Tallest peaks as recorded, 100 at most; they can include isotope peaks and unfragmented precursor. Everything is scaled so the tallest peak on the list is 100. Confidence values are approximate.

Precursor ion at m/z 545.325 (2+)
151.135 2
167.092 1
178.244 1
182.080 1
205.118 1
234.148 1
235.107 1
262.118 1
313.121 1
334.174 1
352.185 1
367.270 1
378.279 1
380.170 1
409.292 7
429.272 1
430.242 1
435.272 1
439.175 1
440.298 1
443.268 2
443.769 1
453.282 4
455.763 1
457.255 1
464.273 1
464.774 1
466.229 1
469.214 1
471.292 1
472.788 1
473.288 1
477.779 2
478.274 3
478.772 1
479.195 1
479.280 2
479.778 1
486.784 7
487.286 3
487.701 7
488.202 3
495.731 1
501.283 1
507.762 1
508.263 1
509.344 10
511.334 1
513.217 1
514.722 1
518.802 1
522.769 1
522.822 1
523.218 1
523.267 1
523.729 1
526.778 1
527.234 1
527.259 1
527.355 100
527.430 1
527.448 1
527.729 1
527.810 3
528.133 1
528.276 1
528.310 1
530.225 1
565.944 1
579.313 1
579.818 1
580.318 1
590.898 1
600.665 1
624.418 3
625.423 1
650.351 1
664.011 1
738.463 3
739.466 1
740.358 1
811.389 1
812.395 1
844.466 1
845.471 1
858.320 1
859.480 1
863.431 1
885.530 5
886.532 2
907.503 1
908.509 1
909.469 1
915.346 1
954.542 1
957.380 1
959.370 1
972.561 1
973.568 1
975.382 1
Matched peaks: 205.118 -> y2; 334.174 -> y3-H2O; 352.185 -> y3; 440.298 -> b4; 443.268 -> b8^2; 443.769 -> b8^2 13C; 466.229 -> y4; 477.779 -> b9-H2O^2; 478.274 -> b9-NH3^2; 478.772 -> b9-NH3^2 13C; 486.784 -> b9^2; 487.286 -> b9^2 13C; 511.334 -> b5; 579.313 -> y5; 624.418 -> b6; 625.423 -> b6 13C; 650.351 -> y6; 738.463 -> b7; 739.466 -> b7 13C; 885.530 -> b8; 886.532 -> b8 13C; 954.542 -> b9-H2O; 972.561 -> b9; 973.568 -> b9 13C
Peptide candidates:
1) RLGLALNFSV: 90%
Calculated mass: 1088.6342 Da
Share of listed intensity explained: 20%
Bonds covered: 6 of 9

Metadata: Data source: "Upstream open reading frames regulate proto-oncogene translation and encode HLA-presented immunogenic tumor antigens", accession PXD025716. Sampled organism(s): Homo sapiens. Experimental condition: material: CD34-enriched hematopoietic progenitor cells from mobilized blood; clinical group: benign (no hematological malignancy); extract: HLA class I peptides (W6/32 immunoaffinity); method: nano-LC-MS/MS, Orbitrap Fusion Lumos, CID, positive. Measurement was carried out with no protease digestion. Fragmented by CID.